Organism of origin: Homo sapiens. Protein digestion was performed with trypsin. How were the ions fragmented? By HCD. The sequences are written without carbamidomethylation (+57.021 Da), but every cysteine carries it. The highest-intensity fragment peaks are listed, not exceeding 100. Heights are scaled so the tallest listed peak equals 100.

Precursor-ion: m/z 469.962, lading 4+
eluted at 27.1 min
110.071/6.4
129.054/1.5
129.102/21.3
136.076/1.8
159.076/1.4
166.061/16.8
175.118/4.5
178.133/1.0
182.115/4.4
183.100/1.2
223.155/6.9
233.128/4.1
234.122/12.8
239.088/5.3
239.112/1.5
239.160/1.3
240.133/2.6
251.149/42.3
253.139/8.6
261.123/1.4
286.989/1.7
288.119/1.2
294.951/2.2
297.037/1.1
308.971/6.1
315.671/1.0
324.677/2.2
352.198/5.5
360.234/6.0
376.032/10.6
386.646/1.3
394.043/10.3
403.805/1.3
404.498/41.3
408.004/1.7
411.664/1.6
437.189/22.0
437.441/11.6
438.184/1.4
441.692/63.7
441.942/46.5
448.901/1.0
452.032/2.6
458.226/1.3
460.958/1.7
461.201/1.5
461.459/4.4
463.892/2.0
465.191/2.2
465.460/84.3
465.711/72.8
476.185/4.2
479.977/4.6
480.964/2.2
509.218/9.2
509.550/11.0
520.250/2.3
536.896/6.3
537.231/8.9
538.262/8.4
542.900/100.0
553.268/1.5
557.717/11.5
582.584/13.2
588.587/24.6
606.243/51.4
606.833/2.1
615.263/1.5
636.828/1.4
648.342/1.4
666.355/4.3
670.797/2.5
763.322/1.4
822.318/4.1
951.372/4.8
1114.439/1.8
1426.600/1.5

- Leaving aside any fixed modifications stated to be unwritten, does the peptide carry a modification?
  None to report.

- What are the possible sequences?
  {"IHTGEKPYQCNQCNK": "fairly confident, 90%"}

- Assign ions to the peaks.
  * 110.071 = imm(H)
* 129.102 = y1-H2O
* 136.076 = imm(Y)
* 159.076 = internal TG
* 223.155 = a2
* 233.128 = internal PY-CO
* 239.112 = internal HT
* 251.149 = b2
* 261.123 = internal PY
* 288.119 = internal TGE
* 324.677 = b6-H2O(2+)
* 352.198 = b3
* 441.692 = y14(4+)
* 441.942 = y14(4+) M+1
* 465.460 = precursor-H2O(4+)
* 465.711 = precursor-NH3(4+)
* 476.185 = y7(2+)
* 509.218 = y12(3+)
* 509.550 = y12(3+) M+1
* 520.250 = b5-H2O
* 538.262 = b5
* 542.900 = y13(3+)
* 557.717 = y8(2+)
* 588.587 = y14(3+)
* 606.243 = y9(2+)
* 648.342 = b6-H2O
* 666.355 = b6
* 763.322 = y12(2+)
* 951.372 = y7
* 1114.439 = y8